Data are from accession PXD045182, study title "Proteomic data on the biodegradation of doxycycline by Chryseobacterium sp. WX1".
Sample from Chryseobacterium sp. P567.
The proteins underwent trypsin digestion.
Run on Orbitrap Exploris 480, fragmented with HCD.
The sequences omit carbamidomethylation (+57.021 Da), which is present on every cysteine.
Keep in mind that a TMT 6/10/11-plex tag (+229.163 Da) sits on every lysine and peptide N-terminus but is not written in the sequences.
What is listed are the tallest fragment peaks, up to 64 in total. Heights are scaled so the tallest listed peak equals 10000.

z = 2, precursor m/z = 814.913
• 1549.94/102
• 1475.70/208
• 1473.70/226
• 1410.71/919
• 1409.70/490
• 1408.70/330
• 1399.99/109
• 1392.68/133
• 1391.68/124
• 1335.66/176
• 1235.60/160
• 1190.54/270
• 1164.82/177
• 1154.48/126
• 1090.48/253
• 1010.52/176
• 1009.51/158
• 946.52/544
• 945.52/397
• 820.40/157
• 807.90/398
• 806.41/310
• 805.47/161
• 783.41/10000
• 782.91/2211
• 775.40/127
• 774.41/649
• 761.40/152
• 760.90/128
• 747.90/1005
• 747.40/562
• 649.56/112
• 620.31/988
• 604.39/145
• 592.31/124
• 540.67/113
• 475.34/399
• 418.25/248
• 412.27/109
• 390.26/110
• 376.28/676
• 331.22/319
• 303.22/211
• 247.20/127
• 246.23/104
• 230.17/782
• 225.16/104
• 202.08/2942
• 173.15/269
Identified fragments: 376.28: y1 +K, 475.34: y2 +V, 604.39: y3 +E, 805.47: y5 +NS, 1009.51: y7 +GM(+15.99), 331.22: b1 +T, 418.25: b2 +S, 620.31: b4 +SD, 1154.48: b9, 945.52: y7-64, 1090.48: b9-64, 303.22: a1, 390.26: a2, 592.31: a4, 782.91: prec-64^2, 230.17: whole tag, 1010.52: y7+i
Call: TSSDGM(+15.99)NSEVK
Confidence: highly likely, 90%
Molecular formula: C60[13C]8H115N15[15N]2O26S
Backbone bonds with an ion: 7 of 10
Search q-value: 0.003
Stretches of unproven order: S3-D4, G5-M6, N7-S8